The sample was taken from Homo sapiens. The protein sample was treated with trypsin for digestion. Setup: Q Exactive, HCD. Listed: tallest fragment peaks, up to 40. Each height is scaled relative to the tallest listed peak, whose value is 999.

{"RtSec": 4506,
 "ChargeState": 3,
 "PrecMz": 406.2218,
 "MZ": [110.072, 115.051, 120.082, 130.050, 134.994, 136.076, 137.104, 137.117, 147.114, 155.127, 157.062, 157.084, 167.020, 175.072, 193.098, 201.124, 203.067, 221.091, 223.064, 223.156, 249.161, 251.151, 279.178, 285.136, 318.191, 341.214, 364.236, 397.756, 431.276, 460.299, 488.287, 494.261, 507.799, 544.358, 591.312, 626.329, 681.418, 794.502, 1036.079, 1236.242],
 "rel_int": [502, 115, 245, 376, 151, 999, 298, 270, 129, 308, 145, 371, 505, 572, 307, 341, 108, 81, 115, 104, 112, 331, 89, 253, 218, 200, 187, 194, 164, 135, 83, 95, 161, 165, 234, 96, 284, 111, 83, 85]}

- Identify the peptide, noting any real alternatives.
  {"DSGYLHLLYK[Label:13C(6)15N(2)]": "99%"}

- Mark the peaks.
  155.127 (y1); 318.191 (y2); 431.276 (y3); 544.358 (y4); 681.418 (y5); 341.214 (y5^2+); 794.502 (y6); 397.756 (y6^2+); 507.799 (y8^2+); 203.067 (b2); 137.117 (y1-H2O); 175.072 (a2); 193.098 (int GY-CO); 221.091 (int GY); 223.156 (int LH-CO); 251.151 (int LH); 364.236 (int LHL); 110.072 (immonium H); 136.076 (immonium Y)

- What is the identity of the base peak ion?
  What appears at m/z 136.076 is immonium Y, namely the immonium ion of tyrosine.

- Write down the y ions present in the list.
  y1, y2, y3, y4, y5, y6 and y8.